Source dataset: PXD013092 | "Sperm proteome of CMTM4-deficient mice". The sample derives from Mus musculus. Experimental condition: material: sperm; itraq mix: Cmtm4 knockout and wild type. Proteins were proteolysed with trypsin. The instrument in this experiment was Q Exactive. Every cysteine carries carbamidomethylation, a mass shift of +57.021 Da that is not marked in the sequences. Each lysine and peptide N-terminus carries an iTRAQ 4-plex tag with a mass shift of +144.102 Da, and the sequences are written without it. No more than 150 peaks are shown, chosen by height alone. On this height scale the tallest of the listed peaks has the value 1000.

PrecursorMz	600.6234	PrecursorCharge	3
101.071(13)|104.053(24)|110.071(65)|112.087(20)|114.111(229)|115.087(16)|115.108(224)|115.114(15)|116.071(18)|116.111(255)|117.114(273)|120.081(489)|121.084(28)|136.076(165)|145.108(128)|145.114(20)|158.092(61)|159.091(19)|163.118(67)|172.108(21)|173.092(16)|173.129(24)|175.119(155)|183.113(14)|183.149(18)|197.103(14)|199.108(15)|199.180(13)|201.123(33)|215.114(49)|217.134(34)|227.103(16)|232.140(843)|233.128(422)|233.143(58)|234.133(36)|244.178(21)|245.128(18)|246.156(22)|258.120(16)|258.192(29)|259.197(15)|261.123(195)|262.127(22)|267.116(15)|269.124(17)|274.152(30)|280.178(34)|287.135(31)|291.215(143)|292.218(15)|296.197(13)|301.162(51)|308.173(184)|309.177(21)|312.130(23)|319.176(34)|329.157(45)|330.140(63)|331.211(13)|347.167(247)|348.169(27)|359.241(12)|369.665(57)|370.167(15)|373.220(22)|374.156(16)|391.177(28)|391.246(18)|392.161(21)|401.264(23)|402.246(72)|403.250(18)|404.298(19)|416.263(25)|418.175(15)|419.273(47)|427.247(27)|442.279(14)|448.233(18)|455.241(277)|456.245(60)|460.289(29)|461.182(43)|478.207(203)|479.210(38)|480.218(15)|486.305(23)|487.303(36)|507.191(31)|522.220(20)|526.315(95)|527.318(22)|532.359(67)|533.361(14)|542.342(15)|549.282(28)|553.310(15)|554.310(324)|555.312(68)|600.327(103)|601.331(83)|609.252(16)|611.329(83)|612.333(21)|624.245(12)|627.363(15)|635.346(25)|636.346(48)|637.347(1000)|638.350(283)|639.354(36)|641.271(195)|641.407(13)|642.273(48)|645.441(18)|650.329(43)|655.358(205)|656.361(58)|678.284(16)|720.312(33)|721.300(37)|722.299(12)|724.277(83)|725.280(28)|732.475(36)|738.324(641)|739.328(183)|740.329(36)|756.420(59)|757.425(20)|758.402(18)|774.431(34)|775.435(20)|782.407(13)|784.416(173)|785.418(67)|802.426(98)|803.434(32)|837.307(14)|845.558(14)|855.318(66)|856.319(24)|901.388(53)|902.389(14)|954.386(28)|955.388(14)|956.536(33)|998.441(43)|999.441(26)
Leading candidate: YFVTFPYPYMN[+0.9840]GR
Probability: 99%
Next best: none
PTMs: deamidation on N11 | Elemental formula: C85[13C]3H118N17[15N]O21S | Mass error: -1.5 ppm | Share of listed intensity explained: 79% | Bond coverage: 12 of 12 | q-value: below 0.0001 | Source protein: Leucine--tRNA ligase, cytoplasmic (Lars1, Q8BMJ2) | Residues: 48-60 | Organism: Mus musculus | Residues the ladder does not order: none
Identified fragments:
175.119  y1
232.140  y2
347.167  y3
478.207  y4
641.271  y5
738.324  y6
369.665  y6^2+
901.388  y7
998.441  y8
308.173  b1
455.241  b2
554.310  b3
655.358  b4
802.426  b5
158.092  y1-NH3
215.114  y2-NH3
329.157  y3-H2O
330.140  y3-NH3
461.182  y4-NH3
624.245  y5-NH3
721.300  y6-NH3
637.347  b4-H2O
784.416  b5-H2O
280.178  a1
427.247  a2
526.315  a3
627.363  a4
774.431  a5
173.129  VT-CO internal
183.113  VT-H2O internal
201.123  VT internal
217.134  FP-CO internal
233.128  PY-CO internal
245.128  FP internal
261.123  PY internal
392.161  PYM internal
507.191  PYMN[+0.9840] internal
104.053  imm. M
112.087  imm. R-NH3
120.081  imm. F
136.076  imm. Y
145.108  cleaved tag
114.111  tag reporter
115.108  tag reporter
115.114  tag reporter
116.111  tag reporter
117.114  tag reporter
121.084  imm. F iso1
233.143  y2 iso1
234.133  PY-CO internal iso1
262.127  PY internal iso1
309.177  b1 iso1
348.169  y3 iso1
370.167  y6^2+ iso1
456.245  b2 iso1
479.210  y4 iso1
480.218  y4 iso2
527.318  a3 iso1
555.312  b3 iso1
638.350  b4-H2O iso1
639.354  b4-H2O iso2
642.273  y5 iso1
656.361  b4 iso1
722.299  y6-NH3 iso1
739.328  y6 iso1
740.329  y6 iso2
775.435  a5 iso1
785.418  b5-H2O iso1
803.434  b5 iso1
902.389  y7 iso1
999.441  y8 iso1